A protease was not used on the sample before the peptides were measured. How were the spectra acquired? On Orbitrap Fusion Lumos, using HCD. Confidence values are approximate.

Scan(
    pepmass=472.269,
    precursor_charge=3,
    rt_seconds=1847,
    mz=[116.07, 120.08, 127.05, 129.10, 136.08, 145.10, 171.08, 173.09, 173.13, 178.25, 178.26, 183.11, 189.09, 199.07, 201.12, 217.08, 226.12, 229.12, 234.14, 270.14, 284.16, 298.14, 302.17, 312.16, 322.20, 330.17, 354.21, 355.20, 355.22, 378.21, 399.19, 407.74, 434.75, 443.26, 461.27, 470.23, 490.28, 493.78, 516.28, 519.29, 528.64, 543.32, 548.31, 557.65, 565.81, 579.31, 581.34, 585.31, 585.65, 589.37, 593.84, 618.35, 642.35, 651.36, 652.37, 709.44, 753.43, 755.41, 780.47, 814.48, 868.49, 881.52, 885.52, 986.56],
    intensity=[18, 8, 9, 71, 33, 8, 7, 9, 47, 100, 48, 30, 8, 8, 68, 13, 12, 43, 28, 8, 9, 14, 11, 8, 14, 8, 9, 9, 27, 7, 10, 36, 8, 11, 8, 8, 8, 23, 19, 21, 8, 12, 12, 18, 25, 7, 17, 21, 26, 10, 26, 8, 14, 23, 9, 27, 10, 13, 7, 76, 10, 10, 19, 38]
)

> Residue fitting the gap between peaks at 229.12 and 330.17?
They sit 101.05 apart, and that matches threonine (T) (residue mass 101.05).

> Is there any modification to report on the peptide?
No modifications to list.

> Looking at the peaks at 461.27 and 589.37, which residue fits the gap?
Taking the difference yields 128.10, in agreement with lysine (K), residue mass 128.09.

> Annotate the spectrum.
mz,ion
234.14,y2
461.27,y4
589.37,y5
814.48,y7
407.74,y7++
885.52,y8
443.26,y8++
986.56,y9
493.78,y9++
543.32,y10++
593.84,y11++
651.36,y12++
229.12,b2
330.17,b3
868.49,y8-NH3
434.75,y8-NH3++
642.35,y12-H2O++
312.16,b3-H2O
201.12,a2
302.17,a3
270.14,int(TAP)
354.21,int(PQK)
581.34,int(PQKNL)
709.44,int(PQKNLK)

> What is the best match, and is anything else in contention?
LDTVTAPQKNLKS
Match probability: 99%
Other possibilities: none in contention

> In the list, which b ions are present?
b2 and b3.

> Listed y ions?
y2, y4, y5, y7, y8, y9, y10, y11 and y12.

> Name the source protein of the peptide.
Pigment epithelium-derived factor (SERPINF1, P36955), residues 126 to 138.